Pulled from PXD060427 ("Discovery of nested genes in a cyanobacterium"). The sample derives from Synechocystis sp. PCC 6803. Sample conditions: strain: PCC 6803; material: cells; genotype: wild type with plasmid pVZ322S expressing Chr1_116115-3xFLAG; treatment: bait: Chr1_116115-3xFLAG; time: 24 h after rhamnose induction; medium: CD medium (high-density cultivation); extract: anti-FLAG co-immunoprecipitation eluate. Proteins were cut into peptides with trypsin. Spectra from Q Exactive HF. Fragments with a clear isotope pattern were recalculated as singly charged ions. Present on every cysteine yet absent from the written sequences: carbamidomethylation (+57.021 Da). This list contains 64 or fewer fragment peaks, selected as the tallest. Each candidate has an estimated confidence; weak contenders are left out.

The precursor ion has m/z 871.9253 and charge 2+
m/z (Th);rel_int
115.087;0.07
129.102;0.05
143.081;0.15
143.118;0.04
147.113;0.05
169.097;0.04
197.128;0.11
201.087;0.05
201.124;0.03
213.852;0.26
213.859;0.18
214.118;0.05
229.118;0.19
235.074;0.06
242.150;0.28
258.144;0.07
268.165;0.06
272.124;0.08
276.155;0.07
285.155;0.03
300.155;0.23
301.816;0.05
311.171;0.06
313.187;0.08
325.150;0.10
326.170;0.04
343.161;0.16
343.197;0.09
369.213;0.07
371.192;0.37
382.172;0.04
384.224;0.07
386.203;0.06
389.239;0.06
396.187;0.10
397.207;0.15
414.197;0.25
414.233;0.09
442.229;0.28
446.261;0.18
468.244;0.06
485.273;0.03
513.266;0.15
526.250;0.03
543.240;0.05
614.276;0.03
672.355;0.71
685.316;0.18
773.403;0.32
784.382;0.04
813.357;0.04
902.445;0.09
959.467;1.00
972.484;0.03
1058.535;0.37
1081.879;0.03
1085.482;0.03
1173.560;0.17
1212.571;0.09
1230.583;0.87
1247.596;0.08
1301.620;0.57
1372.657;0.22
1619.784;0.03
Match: AAVEAAGDVGETPEGLEK
Estimated probability: 99%
Molecular formula: C73H119N19O30 | Matched intensity: 78% | Bond coverage: 15 of 17 | Protein match: Negative aliphatic amidase regulator (amiC, P74390) | Organism: Synechocystis sp. | Precursor neutral mass: 1741.836 Da | Order not fixed by the main ion series: P13-E14
Peak annotations:
959.467 y9
1230.583 y12
672.355 y6
1301.620 y13
371.192 b4
1058.535 y10
773.403 y7
442.229 b5
242.150 b3
300.155 int AVE
1372.657 y14
229.118 int VE
446.261 y4
685.316 b8
1173.560 y11
343.161 int AGDV
397.207 int PEGL
513.266 b6
143.081 b2
414.233 a5
1212.571 y12-H2O
343.197 a4
902.445 y8
272.124 int EAA
258.144 y2-H2O
276.155 y2
115.087 a2
389.239 y3
147.113 y1
129.102 y1-H2O
201.087 int EA
784.382 b9
485.273 a6
201.124 int VE-CO
526.250 int PEGLE